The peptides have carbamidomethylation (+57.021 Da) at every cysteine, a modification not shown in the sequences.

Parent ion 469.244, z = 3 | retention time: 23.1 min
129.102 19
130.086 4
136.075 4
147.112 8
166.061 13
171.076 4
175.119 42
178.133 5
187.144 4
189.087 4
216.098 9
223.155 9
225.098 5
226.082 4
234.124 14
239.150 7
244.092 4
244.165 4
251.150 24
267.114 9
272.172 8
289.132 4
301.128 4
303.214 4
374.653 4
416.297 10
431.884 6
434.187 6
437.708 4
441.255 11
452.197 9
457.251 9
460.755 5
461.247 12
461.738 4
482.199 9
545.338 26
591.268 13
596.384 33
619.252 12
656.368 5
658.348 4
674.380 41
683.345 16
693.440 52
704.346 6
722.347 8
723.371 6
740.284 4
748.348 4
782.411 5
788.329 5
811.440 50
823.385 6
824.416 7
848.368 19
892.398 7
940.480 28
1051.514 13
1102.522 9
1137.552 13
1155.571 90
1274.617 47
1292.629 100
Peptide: LHSQEHEEIKR (prob. 0.99)
Formula: C59H96N20O20; Calculated mass: 1404.7110 Da; Matched intensity: 57%; Backbone bonds with an ion: 9 of 10; From protein: Uncharacterized protein (g.23177, A0A1B6F2U8); Residues: 156-166; Order not fixed by the main ion series: S3-Q4
Fragment matches: 175.12 -> y1, 303.21 -> y2, 416.30 -> y3, 545.34 -> y4, 674.38 -> y5, 811.44 -> y6, 940.48 -> y7, 1155.57 -> y9, 1292.63 -> y10, 251.15 -> b2, 656.37 -> y5-H2O, 461.74 -> y7-H2O²⁺, 1051.51 -> y8-NH3, 1137.55 -> y9-H2O, 1274.62 -> y10-H2O, 223.16 -> a2, 216.10 -> internal SQ, 225.10 -> internal HS, 482.20 -> internal HSQE

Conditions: Experimental condition: organism: Cuerna striata; material: spermatostyles (pooled from several males); extract: SDS-PAGE gel slice, in-gel tryptic digest; fraction: gel slice 2. Digestion protease: trypsin. Instrument of acquisition: Orbitrap Fusion Lumos.